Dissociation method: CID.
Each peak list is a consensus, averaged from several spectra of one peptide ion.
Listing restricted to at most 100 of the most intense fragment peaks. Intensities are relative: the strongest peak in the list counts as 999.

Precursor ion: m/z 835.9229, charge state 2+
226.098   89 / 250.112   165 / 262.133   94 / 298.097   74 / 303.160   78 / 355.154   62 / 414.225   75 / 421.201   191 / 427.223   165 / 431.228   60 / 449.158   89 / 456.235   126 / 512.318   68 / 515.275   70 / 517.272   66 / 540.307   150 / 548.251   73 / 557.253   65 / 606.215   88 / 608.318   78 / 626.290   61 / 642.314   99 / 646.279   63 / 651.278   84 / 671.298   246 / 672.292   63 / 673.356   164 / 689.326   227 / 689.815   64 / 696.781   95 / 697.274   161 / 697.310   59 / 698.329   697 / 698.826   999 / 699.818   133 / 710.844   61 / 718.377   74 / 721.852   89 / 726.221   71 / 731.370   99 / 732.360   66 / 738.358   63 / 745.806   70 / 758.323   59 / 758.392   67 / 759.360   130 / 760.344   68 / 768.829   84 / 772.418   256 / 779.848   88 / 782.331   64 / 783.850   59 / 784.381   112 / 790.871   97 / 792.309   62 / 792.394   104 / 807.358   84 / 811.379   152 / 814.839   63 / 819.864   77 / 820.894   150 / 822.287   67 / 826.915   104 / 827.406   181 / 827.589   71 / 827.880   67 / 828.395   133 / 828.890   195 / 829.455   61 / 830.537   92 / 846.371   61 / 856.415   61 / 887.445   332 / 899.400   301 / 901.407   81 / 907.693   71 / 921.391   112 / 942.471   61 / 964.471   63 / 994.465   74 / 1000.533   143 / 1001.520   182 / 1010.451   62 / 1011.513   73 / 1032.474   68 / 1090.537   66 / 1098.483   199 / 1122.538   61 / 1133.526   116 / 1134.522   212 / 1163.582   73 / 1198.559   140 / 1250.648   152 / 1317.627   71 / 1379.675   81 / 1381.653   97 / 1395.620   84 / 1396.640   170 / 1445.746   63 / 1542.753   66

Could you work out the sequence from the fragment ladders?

Precursor neutral mass is 1669.831 Da (m/z 835.9229, charge state 2+).

y ions read from the C-terminal end; the starting point is water plus a proton (19.018):
y? 431.228: +412.210 = unidentified residues
y? 673.356: +242.128 = a gap that may be E + L/I, or K + N (this step gives no order)
y? 772.418: +99.062 = V
y? 887.445: +115.027 = D
y? 1000.533: +113.088 = L/I
y? 1163.582: +163.049 = Y
y? 1379.675: +216.093 = a gap that may be C + L/I, or D + T, or E + S (this step gives no order)
y? 1542.753: +163.078 = Y
Gap from the last y ion to MH+: 128.09 = K

The b ions, taken from the N-terminus, build up from a proton (1.007):
b? 421.201: +420.194 = unidentified residues
b? 671.298: +250.097 = a gap that may be C + F, or S + Y (this step gives no order)
b? 784.381: +113.083 = L/I
b? 899.400: +115.019 = D

Between the cleavages of b 421.201 and y 1379.675, by the precursor mass: 129.03 = E
Between the cleavages of b 421.201 and y 1163.582, by the precursor mass: 87.06 = S

What the steps support is KYESYLDV{242.128}{412.210}; they leave the rest open. I and L are not distinguished.

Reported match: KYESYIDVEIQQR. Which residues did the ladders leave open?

242.128 Da is EI, whose residues add up to 242.127.
412.210 Da is QQR, whose residues add up to 412.218.
Calculated mass 1669.831 Da; observed 1669.831 Da.

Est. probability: 99%
Marked peaks: 421.20 = b3; 431.23 = y3; 671.30 = b5; 672.29 = b5 13C; 673.36 = y5; 772.42 = y6; 784.38 = b6; 826.92 = precursor-18^2+; 827.41 = precursor-17^2+; 887.45 = y7; 899.40 = b7; 1000.53 = y8; 1163.58 = y9; 1250.65 = y10; 1379.68 = y11; 1542.75 = y12